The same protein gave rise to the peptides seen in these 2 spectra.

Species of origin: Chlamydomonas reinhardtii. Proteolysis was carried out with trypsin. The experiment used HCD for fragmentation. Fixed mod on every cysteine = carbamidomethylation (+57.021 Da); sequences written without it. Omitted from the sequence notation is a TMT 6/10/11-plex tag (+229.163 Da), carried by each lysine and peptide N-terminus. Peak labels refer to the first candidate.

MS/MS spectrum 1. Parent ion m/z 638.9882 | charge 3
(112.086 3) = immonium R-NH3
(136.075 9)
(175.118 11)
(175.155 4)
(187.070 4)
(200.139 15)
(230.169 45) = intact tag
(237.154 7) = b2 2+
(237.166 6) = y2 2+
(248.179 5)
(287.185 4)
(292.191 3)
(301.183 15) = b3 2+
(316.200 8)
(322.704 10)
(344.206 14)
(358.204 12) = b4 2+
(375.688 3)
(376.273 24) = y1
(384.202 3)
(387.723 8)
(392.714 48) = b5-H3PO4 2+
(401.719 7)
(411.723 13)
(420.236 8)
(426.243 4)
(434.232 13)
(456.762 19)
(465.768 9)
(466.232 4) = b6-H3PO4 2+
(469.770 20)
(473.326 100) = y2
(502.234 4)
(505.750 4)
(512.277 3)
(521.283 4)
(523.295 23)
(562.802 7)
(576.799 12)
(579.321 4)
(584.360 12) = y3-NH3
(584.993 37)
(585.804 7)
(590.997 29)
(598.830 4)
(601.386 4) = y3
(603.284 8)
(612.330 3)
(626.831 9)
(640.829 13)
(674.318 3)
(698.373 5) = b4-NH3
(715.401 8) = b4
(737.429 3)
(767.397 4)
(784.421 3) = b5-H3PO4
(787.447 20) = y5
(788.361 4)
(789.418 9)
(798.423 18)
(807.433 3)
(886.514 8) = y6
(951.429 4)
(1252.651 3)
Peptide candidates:
#1 SRQNS[Phospho]M[Oxidation]VGEQPK, probability 99%

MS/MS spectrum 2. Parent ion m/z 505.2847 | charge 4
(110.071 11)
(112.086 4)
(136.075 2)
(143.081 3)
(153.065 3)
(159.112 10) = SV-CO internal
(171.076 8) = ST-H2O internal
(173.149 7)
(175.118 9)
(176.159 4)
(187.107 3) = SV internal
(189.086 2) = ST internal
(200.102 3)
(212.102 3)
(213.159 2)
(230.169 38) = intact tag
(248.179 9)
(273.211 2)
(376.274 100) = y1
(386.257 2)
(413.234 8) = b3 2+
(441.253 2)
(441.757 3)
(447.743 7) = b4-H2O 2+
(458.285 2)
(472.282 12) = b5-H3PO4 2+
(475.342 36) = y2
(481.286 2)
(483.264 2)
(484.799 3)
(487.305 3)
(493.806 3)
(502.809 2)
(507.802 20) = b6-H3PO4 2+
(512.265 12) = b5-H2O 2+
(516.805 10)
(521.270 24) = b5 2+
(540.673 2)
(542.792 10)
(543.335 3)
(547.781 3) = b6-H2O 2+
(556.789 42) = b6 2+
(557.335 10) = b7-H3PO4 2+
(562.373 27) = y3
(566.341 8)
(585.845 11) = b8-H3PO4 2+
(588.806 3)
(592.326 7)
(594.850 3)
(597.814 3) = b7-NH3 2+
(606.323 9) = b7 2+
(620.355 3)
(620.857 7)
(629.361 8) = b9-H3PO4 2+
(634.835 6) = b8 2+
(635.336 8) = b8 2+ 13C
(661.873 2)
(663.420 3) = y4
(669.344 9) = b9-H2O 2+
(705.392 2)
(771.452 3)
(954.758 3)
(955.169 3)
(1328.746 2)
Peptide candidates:
#1 S[Phospho]AKSEAVGSTSVK, probability 95%
#2 SAKS[Phospho]EAVGSTSVK, probability 5%
The site of the modification is ambiguous.

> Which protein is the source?
Uncharacterized protein (CHLRE_10g450450v5, A0A2K3DB52).

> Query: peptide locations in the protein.
SAKSEAVGSTSVK (210-222), SRQNSMVGEQPK (312-323).

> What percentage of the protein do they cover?
The peptides cover 25 of the 524 residues, i.e. 5%.